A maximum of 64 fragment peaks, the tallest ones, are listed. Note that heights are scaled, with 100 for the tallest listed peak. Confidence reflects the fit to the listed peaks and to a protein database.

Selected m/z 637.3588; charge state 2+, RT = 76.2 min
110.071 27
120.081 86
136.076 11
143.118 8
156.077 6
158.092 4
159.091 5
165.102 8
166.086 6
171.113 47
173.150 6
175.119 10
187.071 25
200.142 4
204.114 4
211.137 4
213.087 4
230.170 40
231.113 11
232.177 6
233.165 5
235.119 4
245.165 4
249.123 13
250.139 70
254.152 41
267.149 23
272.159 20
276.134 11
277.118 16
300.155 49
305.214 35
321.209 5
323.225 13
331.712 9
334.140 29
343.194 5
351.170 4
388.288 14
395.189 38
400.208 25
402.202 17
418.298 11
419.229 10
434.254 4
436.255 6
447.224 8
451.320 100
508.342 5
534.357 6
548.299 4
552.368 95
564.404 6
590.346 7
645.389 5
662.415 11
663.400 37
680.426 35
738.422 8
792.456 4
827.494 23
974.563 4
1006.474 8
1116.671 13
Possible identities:
#1 LGEFFQTK(+304.21) - 0.99
Mods: a TMTpro tag on K8
Molecular formula: C54[13C]7H93N11[15N]2O16
Calculated mass: 1272.7039 Da
Mass error: -0.7 ppm
Share of listed intensity explained: 57%
Taxon: Mus musculus
Measured neutral mass: 1272.703 Da
Residues the ladder does not order: L1-G2
Peaks accounted for:
m/z 120.08: immonium F
m/z 143.12: a2+
m/z 171.11: b2+
m/z 187.07: internal-GE
m/z 249.12: internal-EF-CO
m/z 272.16: a3+
m/z 276.13: internal-FQ
m/z 277.12: internal-EF
m/z 300.16: b3+
m/z 305.21: tag ion
m/z 334.14: internal-GEF
m/z 419.23: a4+
m/z 447.22: b4+
m/z 451.32: y1+
m/z 534.36: y2-H2O+
m/z 552.37: y2+
m/z 662.42: y3-H2O+
m/z 663.40: y3-NH3+
m/z 680.43: y3+
m/z 827.49: y4+
m/z 974.56: y5+

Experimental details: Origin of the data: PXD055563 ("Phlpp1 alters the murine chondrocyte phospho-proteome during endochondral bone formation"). The analysed material came from Mus musculus. The digesting enzyme was trypsin. Source instrument: Orbitrap Fusion Lumos.